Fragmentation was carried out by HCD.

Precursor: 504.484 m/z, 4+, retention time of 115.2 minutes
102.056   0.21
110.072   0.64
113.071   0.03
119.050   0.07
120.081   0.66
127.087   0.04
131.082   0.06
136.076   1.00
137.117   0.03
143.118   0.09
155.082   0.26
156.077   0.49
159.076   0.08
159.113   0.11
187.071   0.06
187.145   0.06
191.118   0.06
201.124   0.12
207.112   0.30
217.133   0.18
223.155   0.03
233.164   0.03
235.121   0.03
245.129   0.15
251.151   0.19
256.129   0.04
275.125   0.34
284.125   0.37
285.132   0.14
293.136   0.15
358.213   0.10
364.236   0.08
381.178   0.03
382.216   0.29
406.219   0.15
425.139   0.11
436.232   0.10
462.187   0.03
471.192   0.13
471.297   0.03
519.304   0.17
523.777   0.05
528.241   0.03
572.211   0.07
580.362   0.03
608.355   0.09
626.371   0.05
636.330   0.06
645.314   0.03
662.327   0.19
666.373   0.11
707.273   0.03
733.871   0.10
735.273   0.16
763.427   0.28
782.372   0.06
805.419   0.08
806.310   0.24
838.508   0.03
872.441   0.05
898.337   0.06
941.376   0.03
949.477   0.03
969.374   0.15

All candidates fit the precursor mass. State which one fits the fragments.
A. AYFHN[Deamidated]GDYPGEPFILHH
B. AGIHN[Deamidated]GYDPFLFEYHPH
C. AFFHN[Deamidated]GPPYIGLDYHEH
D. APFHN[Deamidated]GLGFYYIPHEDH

AYFHN[Deamidated]GDYPGEPFILHH, labeled A. Ion types: b and y; matched: 11 for A, 1 for B, 1 for C and 1 for D.

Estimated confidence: 99%
Annotated peaks: 156.08 is y1 | 293.14 is y2 | 406.22 is y3 | 136.08 is y3^3 | 519.30 is y4 | 666.37 is y5 | 763.43 is y6 | 382.22 is y6^2 | 523.78 is y9^2 | 806.31 is b7 | 969.37 is b8 | 275.13 is y2-H2O | 207.11 is a2 | 941.38 is a8 | 127.09 is internal-PG-CO | 155.08 is internal-PG | 159.08 is internal-GE-CO | 187.07 is internal-GE | 217.13 is internal-PF-CO | 223.16 is internal-LH-CO | 245.13 is internal-PF | 251.15 is internal-LH | 284.13 is internal-PGE | 285.13 is internal-FH | 358.21 is internal-PFI | 364.24 is internal-ILH | 381.18 is internal-PGEP | 425.14 is internal-HN[Deamidated]GD | 471.30 is internal-PFIL | 528.24 is internal-PGEPF | 608.36 is internal-PFILH | 102.06 is Imm-E | 110.07 is Imm-H | 120.08 is Imm-F